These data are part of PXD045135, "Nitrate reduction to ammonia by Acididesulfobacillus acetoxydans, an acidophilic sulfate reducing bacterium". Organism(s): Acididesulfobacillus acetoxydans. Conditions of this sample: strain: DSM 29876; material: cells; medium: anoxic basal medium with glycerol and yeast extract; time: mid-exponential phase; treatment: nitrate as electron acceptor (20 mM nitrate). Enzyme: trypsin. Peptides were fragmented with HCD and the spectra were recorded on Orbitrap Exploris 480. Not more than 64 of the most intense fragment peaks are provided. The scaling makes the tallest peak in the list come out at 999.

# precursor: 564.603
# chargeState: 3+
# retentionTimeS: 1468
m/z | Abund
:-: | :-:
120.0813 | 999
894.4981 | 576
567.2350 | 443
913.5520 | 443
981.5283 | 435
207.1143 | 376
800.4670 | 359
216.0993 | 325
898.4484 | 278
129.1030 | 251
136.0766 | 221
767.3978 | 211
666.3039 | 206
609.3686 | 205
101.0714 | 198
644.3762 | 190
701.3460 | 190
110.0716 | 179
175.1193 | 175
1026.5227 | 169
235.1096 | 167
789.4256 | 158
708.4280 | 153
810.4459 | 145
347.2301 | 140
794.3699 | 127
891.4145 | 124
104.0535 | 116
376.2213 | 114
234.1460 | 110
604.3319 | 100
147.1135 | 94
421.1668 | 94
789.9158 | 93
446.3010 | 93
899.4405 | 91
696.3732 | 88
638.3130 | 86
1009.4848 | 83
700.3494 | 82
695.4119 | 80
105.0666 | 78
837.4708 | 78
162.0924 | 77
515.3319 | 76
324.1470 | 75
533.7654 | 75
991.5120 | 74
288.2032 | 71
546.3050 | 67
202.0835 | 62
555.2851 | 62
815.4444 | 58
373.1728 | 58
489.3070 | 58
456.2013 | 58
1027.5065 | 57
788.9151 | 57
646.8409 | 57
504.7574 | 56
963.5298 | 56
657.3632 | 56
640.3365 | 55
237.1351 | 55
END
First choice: HWDQVQMYDLTQK
P(correct): 99%
Mods: none
Elemental formula: C75H110N20O23S
Calculated monoisotopic mass: 1690.7773 Da
Explained intensity: 28%
Bond coverage: 9 of 12
Neutral mass: 1690.787 Da
Ion assignments:
ion	m/z
immonium Q	101.07
immonium M	104.05
immonium H	110.07
y1-H2O	129.10
immonium Y	136.08
y1	147.11
b2	324.15
y3	376.22
b3-H2O	421.17
y4	489.31
b4	567.24
y5	604.33
a5	638.31
b5	666.30
y6	767.40
b6	794.37
y7	898.45
Probable co-eluting peptide: FSGEVYVLSK (2+), giving y2 234.15, b2 235.11, y3 347.23, y4 446.30, y5 609.37, y8 894.50, y9 981.53